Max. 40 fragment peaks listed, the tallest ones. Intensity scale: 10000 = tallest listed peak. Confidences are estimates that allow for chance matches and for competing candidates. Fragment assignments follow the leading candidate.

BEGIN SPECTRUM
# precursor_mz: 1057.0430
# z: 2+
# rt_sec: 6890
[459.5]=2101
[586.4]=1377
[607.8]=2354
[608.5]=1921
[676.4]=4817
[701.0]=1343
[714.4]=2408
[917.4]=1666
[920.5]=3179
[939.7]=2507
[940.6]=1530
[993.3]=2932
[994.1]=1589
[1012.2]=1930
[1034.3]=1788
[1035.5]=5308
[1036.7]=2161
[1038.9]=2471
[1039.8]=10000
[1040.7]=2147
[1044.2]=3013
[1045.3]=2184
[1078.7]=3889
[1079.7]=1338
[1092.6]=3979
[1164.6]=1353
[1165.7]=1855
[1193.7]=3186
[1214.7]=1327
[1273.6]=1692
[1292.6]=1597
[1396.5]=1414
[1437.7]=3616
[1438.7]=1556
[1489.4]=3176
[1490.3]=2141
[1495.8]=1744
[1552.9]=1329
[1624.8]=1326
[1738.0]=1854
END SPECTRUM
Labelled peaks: y7 = 1078.7, y8 = 1193.7, y10 = 1437.7, y11 = 1552.9, b4 = 676.4, b6 = 920.5, b7 = 1035.5, b11 = 1495.8, b12 = 1624.8, b13 = 1738.0, b7 isotope = 1036.7, y7 isotope = 1079.7, y10 isotope = 1438.7
Top hit: [TMT6plex]-AFLDEDDMSLEEIK[TMT6plex]
Confidence: 99%
Mods: a TMT 6/10/11-plex tag on the N-terminus and a TMT 6/10/11-plex tag on K14; Chemical formula: C87[13C]8H151N17[15N]2O32S; Mass error: +0.6 ppm; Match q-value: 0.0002; Protein match: Ankyrin repeat and LEM domain-containing protein 2 (ANKLE2, Q86XL3); Protein positions: 639-652; Organism: Homo sapiens; Neutral mass: 2112.071 Da; Residues the ladder does not order: A1-L3, E5-D6, M8-E11

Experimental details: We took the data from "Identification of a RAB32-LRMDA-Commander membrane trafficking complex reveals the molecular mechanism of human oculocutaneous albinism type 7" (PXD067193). Organism: Homo sapiens. The sample: material: GFP-trap pulldown from cultured cells; treatment: GFP-trap pull-down; method: TMT 10plex, high-pH fractionated, SPS-MS3, Proteome Discoverer result file. Proteolysis was carried out with trypsin. Peptides were fragmented with CID. MS2 resolution: low (0.5 m/z tolerance).